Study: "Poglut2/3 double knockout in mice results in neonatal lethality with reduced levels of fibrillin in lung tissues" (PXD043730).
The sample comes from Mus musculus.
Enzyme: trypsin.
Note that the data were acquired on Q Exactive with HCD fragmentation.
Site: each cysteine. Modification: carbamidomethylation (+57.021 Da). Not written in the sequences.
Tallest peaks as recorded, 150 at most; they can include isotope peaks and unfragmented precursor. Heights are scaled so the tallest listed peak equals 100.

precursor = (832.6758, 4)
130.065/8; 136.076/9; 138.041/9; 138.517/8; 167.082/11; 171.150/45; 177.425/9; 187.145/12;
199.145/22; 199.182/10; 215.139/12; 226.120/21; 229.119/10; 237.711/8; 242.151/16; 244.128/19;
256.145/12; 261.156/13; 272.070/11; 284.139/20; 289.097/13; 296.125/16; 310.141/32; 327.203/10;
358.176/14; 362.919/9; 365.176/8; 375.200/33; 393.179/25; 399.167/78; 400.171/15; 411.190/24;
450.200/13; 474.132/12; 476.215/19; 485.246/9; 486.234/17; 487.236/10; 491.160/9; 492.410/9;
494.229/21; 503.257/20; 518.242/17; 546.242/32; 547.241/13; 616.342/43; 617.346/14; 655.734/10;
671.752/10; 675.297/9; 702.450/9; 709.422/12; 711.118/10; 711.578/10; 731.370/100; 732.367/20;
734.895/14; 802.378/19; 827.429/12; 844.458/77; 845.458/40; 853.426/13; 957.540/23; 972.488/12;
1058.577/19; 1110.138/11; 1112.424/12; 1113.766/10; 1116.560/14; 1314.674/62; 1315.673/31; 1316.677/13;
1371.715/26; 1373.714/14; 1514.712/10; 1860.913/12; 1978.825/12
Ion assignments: 261.16 -> y2+, 375.20 -> y3+, 503.26 -> y4+, 616.34 -> y5+, 731.37 -> y6+, 844.46 -> y7+, 957.54 -> y8+, 1058.58 -> y9+, 1371.72 -> y12+, 734.90 -> y13++, 199.15 -> b2+, 327.20 -> b3+, 802.38 -> b7+, 972.49 -> b9+, 1314.67 -> b12+, 244.13 -> y2-NH3+, 358.18 -> y3-NH3+, 485.25 -> y4-H2O+, 486.23 -> y4-NH3+, 827.43 -> y7-NH3+, 171.15 -> a2+, 187.15 -> int(TL-CO), 215.14 -> int(TL), 229.12 -> int(DL), 242.15 -> int(LQ), 256.15 -> int(PW-CO), 284.14 -> int(PW), 289.10 -> int(QC), 310.14 -> int(PPD), 399.17 -> int(PWD), 411.19 -> int(PPDT), 491.16 -> int(QCSD), 400.17 -> int(PWD) isotope, 487.24 -> y4-NH3+ isotope, 617.35 -> y5+ isotope, 845.46 -> y7+ isotope, 1315.67 -> b12+ isotope, 1316.68 -> b12+ 2nd isotope
Interpretation: VVQCSDLGLDKVPWDFPPDTTLLDLQNNK
Chance of being right: 99%
Mods: only the fixed ones | Molecular formula: C148H231N37O48S | Matched intensity: 66% | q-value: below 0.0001 | Measured neutral mass: 3326.674 Da | Order not fixed by the main ion series: C4-L7, G8-L9, D10-V12, P13-F16, P18-T20, N28-K29